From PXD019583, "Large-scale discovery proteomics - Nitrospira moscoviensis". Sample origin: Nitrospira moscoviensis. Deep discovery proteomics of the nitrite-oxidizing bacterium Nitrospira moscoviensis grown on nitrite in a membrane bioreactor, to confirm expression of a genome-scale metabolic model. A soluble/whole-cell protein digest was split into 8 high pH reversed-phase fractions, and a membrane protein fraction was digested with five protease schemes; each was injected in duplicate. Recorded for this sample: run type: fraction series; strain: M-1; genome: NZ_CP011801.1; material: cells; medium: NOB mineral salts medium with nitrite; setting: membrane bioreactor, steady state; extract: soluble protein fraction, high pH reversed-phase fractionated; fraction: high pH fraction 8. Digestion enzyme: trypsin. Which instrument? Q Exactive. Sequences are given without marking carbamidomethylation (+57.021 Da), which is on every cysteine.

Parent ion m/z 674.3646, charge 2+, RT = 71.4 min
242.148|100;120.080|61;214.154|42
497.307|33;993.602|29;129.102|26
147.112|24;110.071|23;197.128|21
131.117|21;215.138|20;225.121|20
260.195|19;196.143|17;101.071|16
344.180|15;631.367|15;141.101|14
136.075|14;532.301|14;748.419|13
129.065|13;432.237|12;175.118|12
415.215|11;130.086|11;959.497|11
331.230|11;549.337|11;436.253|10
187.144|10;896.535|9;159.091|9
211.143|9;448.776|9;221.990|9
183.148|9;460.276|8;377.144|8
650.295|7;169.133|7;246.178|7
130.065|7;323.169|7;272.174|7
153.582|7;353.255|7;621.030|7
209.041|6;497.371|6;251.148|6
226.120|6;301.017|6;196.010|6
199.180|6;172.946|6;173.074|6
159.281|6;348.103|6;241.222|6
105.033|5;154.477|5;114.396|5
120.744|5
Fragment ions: 101.071 is a(1) | 120.080 is imm F | 129.102 is y(1)-H2O | 130.086 is y(1)-NH3 | 147.112 is y(1) | 214.154 is a(2) | 225.121 is b(2)-NH3 | 242.148 is b(2) | 260.195 is y(2) | 331.230 is y(3) | 377.144 is internal FDN | 532.301 is y(5) | 631.367 is y(6) | 959.497 is y(9)
Assignment: QIFDNVVSNALK
Match confidence: very strong, 99%
PTMs: none
Calculated monoisotopic mass: 1346.7194 Da
Error: -3.5 ppm
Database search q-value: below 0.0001
Protein: histidine kinase (NITMOv2_4036, A0A0K2GHJ7)
Protein positions: 562-573
Taxon: Nitrospira moscoviensis
Observed mass: 1346.715 Da